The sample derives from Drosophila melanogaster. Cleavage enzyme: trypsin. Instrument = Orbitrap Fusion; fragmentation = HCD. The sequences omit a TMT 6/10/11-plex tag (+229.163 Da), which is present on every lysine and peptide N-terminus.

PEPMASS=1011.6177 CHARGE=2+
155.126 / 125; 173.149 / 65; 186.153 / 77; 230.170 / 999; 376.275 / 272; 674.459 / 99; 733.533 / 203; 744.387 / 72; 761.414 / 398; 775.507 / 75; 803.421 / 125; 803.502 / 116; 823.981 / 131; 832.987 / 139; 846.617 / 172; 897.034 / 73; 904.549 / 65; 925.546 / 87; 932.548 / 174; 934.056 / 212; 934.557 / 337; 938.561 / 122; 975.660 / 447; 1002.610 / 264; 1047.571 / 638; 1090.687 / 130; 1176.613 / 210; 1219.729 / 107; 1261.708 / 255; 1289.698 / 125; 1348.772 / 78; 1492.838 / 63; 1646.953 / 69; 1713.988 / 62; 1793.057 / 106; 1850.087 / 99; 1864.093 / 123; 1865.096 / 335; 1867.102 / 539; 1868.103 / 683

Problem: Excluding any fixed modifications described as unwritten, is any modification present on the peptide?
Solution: The answer is no.

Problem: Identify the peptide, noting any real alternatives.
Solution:
* SKEEDELKK [high, 99%]

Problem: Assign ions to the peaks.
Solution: 376.275: y1 | 733.533: y2 | 846.617: y3 | 975.660: y4 | 1090.687: y5 | 1219.729: y6 | 1348.772: y7 | 674.459: b2 | 803.502: b3 | 932.548: b4 | 1047.571: b5 | 1176.613: b6 | 1289.698: b7 | 1646.953: b8 | 823.981: b8^2 | 775.507: a3 | 904.549: a4 | 1261.708: a7 | 1002.610: precursor-18^2 | 230.170: tag ion

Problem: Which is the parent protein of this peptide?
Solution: Troponin T, skeletal muscle (up, P19351), residues 65 to 73; it is shared, with other genes numbering 1.